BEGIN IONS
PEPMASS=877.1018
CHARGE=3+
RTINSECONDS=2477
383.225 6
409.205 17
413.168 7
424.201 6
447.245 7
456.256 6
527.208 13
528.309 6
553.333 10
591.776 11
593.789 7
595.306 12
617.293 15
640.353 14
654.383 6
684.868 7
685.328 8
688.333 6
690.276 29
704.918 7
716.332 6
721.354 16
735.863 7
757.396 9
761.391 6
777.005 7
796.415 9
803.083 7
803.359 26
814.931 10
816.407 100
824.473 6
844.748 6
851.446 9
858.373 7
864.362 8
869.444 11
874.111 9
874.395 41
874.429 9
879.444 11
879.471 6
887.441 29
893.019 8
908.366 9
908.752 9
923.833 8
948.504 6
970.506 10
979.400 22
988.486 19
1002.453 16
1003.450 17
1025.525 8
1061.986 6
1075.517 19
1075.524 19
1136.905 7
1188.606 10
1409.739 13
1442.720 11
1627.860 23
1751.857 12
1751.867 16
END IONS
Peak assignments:
ion	m/z
b4	413.168
b5	527.208
int(PTIQL)	553.333
int(PENYI)	617.293
int(PENYIA)	688.333
b6	690.276
y14-17^2+	757.396
b7	803.359
y7	816.407
y8-18	869.444
b8	874.395
y8	887.441
y18^2+	970.506
y9	988.486
b9	1002.453
b9 isotope	1003.450
y10	1075.517
y11	1188.606
y15	1627.860
Candidate: ADPENYIAQPTIQLSTAPC[Carbamidomethyl]LVDGR
Confidence: highly likely, 90%
Could also be: n/a
Chemical formula: C113H181N31O39S
Error: -0.7 ppm
Intensity explained: 50%
Bonds covered: 11 of 23
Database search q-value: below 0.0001
From protein: Circularly permuted ATP-grasp type 2 protein (CCNA_01674, A0A0H3C758)
Residues: 416-439
Observed mass: 2628.284 Da
Residues the ladder does not order: A1-E4, P10-Q13, P18-R24

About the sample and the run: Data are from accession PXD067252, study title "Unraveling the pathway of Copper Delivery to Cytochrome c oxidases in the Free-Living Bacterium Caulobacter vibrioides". Source species: Caulobacter vibrioides NA1000. Recorded for this sample: strain: NA1000; material: whole cells. Proteins were subjected to digestion with trypsin. Note that the instrument was timsTOF Pro.